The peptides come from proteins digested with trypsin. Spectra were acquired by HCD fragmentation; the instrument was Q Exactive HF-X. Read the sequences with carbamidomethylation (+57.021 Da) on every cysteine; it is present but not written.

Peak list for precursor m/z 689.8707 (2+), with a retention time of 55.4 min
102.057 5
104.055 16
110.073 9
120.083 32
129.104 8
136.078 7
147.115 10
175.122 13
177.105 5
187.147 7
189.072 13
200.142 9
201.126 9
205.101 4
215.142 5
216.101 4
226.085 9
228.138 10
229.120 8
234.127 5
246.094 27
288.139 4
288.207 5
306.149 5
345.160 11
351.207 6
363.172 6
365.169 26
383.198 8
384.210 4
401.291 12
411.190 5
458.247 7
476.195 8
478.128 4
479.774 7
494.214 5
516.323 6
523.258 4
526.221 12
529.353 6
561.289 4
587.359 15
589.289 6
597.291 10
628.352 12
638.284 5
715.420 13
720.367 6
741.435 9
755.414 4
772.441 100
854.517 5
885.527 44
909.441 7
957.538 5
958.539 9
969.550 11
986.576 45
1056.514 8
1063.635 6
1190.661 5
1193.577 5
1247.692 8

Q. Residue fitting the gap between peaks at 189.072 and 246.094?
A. The step is 57.022; glycine (G) has residue mass 57.021 and matches it.

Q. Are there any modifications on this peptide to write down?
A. Negative.

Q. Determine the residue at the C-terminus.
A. Arginine [R].

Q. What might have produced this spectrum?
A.
* MGGFTLGQADILR (99%)

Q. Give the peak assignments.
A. 104.055 -> imm M | 120.083 -> imm F | 175.122 -> y1 | 177.105 -> int(GF-CO) | 187.147 -> int(TL-CO) | 189.072 -> b2 | 201.126 -> int(DI-CO) | 205.101 -> int(GF) | 215.142 -> int(TL) | 229.120 -> int(DI) | 246.094 -> b3 | 288.139 -> int(GFT-H2O) | 288.207 -> y2 | 306.149 -> int(GFT) | 363.172 -> int(GGFT) | 401.291 -> y3 | 494.214 -> b5 | 516.323 -> y4 | 587.359 -> y5 | 589.289 -> b6-H2O | 715.420 -> y6 | 755.414 -> y7-NH3 | 772.441 -> y7 | 885.527 -> y8 | 969.550 -> y9-NH3 | 986.576 -> y9 | 1190.661 -> y11 | 1247.692 -> y12

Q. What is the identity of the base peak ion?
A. m/z 772.441 corresponds to y7, i.e. the last 7 residues (GQADILR), charge 1+.

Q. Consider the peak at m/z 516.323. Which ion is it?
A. It is y4 at m/z 516.323: the last 4 residues (DILR), charge 1+.

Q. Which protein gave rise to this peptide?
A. DNA polymerase III subunit alpha (dnaE, A0AAW8RBC3, Carnobacterium divergens), residues 669 to 681; it is shared, with other genes numbering 1.